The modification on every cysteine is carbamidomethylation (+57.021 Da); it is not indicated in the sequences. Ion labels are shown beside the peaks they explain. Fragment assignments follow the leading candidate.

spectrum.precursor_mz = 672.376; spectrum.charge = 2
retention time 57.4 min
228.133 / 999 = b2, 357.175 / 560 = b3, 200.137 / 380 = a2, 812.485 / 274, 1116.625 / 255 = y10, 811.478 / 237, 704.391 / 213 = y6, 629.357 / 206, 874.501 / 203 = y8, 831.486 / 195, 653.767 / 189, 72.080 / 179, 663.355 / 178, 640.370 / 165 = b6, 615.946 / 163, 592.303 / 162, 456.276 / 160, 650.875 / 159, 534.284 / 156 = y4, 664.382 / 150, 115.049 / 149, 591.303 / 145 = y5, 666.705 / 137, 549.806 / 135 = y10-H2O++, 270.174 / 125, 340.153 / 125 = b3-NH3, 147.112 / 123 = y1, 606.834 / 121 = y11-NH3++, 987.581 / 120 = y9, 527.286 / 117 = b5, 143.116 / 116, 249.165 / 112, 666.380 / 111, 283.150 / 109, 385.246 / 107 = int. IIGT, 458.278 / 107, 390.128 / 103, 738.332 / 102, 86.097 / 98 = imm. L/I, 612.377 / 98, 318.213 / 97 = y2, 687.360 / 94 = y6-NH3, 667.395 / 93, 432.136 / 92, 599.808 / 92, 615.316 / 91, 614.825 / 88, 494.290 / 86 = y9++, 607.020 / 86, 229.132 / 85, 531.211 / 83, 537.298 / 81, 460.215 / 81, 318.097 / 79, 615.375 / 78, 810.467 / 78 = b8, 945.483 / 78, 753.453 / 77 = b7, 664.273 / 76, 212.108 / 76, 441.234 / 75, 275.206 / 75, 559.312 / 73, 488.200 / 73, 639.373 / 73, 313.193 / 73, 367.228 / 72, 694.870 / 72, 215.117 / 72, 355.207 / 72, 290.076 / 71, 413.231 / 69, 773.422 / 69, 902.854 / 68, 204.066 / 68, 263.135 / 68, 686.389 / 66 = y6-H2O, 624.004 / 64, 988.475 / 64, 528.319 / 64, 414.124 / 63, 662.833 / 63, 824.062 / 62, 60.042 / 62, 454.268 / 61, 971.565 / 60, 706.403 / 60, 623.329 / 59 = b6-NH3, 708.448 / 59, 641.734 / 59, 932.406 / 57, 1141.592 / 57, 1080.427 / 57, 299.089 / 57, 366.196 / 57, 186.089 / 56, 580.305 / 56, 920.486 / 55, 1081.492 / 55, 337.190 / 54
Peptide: NIEIGIIGTDK[Carbamyl]K (0.85)
Elemental formula: C58H102N16O20
Explained intensity: 39%
Cleavages seen: 9 of 11
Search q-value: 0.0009
Neutral mass: 1342.737 Da

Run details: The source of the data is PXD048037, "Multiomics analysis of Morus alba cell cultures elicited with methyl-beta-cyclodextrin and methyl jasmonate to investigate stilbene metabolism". Species sampled: Morus alba. Enzyme used for proteolysis: trypsin. MS2 spectra: CID, acquired on 6550 iFunnel Q-TOF LC/MS.